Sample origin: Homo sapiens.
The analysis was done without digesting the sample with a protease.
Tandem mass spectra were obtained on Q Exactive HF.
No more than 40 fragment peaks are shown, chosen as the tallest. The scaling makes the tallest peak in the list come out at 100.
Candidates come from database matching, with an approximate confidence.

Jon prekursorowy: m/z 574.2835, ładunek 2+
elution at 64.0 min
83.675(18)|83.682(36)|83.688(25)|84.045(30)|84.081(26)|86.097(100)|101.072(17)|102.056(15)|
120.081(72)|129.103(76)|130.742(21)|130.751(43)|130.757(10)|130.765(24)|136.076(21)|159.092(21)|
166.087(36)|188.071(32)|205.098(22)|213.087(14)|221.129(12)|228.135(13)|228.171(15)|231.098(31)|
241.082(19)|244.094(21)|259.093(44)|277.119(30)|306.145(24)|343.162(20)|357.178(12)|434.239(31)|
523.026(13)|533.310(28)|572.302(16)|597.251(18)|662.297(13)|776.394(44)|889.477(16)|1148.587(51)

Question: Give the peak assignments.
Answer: y1 +W = 205.098; y2 +T = 306.145; y3 +K = 434.239; y4 +V = 533.310; y6 +NE = 776.394; y7 +I = 889.477; b2 +EE = 259.093; b2-H2O = 241.082; b5-H2O = 597.251; a1 = 102.056; a2 = 231.098; int NEV = 343.162; int EIN = 357.178; imm. E-H2O = 84.045; imm. K-NH3 = 84.081; imm. L/I = 86.097; imm. W = 159.092

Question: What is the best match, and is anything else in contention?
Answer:
  EEINEVKTW | confident